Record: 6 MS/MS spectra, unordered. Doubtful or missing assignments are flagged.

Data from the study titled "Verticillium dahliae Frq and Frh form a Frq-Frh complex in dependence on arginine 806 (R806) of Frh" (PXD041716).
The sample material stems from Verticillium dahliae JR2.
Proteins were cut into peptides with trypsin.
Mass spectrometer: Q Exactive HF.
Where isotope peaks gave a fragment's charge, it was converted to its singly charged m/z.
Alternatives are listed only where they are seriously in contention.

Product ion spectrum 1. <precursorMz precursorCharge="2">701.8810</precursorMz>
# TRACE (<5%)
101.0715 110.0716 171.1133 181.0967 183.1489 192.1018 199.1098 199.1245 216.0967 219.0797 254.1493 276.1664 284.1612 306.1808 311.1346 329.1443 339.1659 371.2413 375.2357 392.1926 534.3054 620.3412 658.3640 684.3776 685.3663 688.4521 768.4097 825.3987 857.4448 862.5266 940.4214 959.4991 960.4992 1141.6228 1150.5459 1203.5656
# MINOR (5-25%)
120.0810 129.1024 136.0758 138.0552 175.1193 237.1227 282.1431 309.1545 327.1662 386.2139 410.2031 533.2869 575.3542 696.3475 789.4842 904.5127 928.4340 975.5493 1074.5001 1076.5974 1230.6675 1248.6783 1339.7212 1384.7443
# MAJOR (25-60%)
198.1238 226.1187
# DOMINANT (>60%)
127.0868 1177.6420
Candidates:
- [Carbamidomethyl]-PATTADTLSLVTR [0.80]
Peak labels: [(127.0868, "a1"), (175.1193, "y1"), (198.1238, "a2"), (199.1245, "a2 isotope"), (226.1187, "b2"), (276.1664, "y2"), (309.1545, "b3-H2O"), (327.1662, "b3"), (375.2357, "y3"), (410.2031, "b4-H2O"), (575.3542, "y5"), (789.4842, "y7"), (904.5127, "y8"), (975.5493, "y9"), (1076.5974, "y10"), (1177.6420, "y11"), (1230.6675, "y12-H2O"), (1248.6783, "y12")]

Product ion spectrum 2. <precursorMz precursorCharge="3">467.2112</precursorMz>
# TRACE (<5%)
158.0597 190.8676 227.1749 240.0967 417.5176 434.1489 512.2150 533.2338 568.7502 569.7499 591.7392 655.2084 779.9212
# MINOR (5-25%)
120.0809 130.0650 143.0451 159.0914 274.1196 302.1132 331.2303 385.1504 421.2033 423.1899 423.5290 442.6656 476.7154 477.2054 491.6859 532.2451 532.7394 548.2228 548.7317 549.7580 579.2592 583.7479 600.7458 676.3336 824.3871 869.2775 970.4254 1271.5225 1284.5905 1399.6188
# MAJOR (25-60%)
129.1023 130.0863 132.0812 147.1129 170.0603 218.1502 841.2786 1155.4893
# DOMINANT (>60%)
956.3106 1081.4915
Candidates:
- DWQEFPDILAK with a calcium ion in place of two protons (+37.947 Da); the site is not settled [0.90]
Source protein: HAD-superfamily hydrolase (BJF96_g6066, A0A2J8D7C1)
Peak labels: [(120.0809, "imm(F)"), (129.1023, "y1-H2O"), (130.0863, "y1-NH3"), (147.1129, "y1"), (159.0914, "imm(W)"), (218.1502, "y2"), (227.1749, "IL internal"), (274.1196, "a2"), (302.1132, "b2"), (331.2303, "y3"), (421.2033, "y7(2+)"), (549.7580, "y9(2+)"), (676.3336, "y6-H2O"), (824.3871, "y7-NH3"), (956.3106, "b7"), (1081.4915, "y9-NH3"), (1284.5905, "y10"), (1399.6188, "prec")]

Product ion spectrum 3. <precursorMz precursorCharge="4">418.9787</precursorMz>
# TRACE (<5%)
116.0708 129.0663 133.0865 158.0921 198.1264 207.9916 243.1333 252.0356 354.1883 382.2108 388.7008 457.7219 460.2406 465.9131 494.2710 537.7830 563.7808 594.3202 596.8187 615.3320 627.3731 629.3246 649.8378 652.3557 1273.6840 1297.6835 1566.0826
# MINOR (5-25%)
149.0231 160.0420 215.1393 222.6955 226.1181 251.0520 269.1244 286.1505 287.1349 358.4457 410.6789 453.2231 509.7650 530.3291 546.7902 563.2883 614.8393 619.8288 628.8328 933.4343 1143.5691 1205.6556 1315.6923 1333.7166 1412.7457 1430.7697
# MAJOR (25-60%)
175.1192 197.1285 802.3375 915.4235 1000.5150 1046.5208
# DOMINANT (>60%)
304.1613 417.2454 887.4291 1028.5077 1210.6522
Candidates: no reliable match

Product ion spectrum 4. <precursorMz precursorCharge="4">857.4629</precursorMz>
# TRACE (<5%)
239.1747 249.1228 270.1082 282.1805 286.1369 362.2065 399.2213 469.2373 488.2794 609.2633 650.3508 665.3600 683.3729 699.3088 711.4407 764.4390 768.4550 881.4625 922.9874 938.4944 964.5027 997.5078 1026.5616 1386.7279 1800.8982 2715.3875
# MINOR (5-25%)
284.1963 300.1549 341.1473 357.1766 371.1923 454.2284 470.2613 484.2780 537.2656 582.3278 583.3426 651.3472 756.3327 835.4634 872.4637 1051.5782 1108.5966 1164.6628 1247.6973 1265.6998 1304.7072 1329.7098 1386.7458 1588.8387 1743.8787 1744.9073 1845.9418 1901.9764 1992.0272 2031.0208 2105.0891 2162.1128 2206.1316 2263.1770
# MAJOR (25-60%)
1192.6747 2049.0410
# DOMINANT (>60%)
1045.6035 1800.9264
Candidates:
- VAIDALKPGDAITIFTPDTTH[Carbamidomethyl]FPIALYAIER [0.65]
Peak labels: [(249.1228, "FT internal"), (270.1082, "PGD internal"), (282.1805, "PIA internal"), (284.1963, "b3"), (300.1549, "AID internal"), (341.1473, "PGDA internal"), (357.1766, "GDAI internal"), (362.2065, "TIF internal"), (371.1923, "AIDA internal"), (399.2213, "b4"), (454.2284, "PGDAI internal"), (470.2613, "b5"), (488.2794, "y4"), (583.3426, "b6"), (609.2633, "PDTTH[Carbamidomethyl] internal"), (651.3472, "y5"), (711.4407, "b7"), (756.3327, "PDTTH[Carbamidomethyl]F internal"), (764.4390, "y6"), (835.4634, "y7"), (1045.6035, "y9"), (1051.5782, "b11"), (1164.6628, "b12"), (1192.6747, "y10"), (1247.6973, "b13-H2O"), (1265.6998, "b13"), (1386.7458, "y11"), (1588.8387, "y13"), (1800.9264, "y15"), (1901.9764, "y16"), (2031.0208, "y17-H2O"), (2049.0410, "y17"), (2162.1128, "y18"), (2263.1770, "y19")]

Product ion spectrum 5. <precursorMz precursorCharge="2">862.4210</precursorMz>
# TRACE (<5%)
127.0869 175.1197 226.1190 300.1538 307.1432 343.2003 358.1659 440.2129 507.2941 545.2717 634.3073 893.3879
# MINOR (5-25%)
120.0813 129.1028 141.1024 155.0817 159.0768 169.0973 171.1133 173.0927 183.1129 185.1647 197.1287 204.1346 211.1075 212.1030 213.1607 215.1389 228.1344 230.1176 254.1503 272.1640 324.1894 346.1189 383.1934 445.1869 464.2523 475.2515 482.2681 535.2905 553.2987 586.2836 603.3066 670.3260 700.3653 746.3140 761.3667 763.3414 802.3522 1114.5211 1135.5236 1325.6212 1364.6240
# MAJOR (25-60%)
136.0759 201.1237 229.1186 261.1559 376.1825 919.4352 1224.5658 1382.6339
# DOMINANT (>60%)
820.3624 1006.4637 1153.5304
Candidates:
- EVLGTAFSVGC[Carbamidomethyl]QVDGK[Carbamidomethyl] [0.55]
- EVLGTAFSVGC[Carbamidomethyl]QVD[Carbamidomethyl]GK [0.15]
Peak labels (best match): [(120.0813, "imm(F)"), (155.0817, "TA-H2O internal"), (159.0768, "GT internal"), (171.1133, "LG internal"), (173.0927, "TA internal"), (185.1647, "VL-CO internal"), (201.1237, "a2"), (204.1346, "y1"), (211.1075, "b2-H2O"), (213.1607, "VL internal"), (228.1344, "QV internal"), (229.1186, "b2"), (261.1559, "y2"), (324.1894, "b3-H2O"), (343.2003, "LGTA internal"), (346.1189, "GC[Carbamidomethyl]Q internal"), (376.1825, "y3"), (445.1869, "VGC[Carbamidomethyl]Q internal"), (475.2515, "y4"), (553.2987, "b6-H2O"), (586.2836, "y5-NH3"), (603.3066, "y5"), (700.3653, "b7-H2O"), (746.3140, "y6-NH3"), (763.3414, "y6"), (802.3522, "y7-H2O"), (820.3624, "y7"), (919.4352, "y8"), (1006.4637, "y9"), (1135.5236, "y10-H2O"), (1153.5304, "y10"), (1224.5658, "y11"), (1325.6212, "y12"), (1364.6240, "y13-H2O"), (1382.6339, "y13")]

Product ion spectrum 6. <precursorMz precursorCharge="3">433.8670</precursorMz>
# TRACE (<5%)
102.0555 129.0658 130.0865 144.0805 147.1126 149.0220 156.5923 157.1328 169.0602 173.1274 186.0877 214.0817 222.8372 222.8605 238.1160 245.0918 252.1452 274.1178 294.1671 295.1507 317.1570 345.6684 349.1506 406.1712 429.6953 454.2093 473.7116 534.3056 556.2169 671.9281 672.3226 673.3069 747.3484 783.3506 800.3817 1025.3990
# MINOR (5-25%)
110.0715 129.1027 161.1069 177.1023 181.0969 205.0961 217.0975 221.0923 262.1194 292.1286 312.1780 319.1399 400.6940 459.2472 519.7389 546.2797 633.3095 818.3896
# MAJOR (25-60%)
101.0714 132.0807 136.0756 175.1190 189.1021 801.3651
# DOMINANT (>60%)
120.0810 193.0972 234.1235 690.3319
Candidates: no reliable match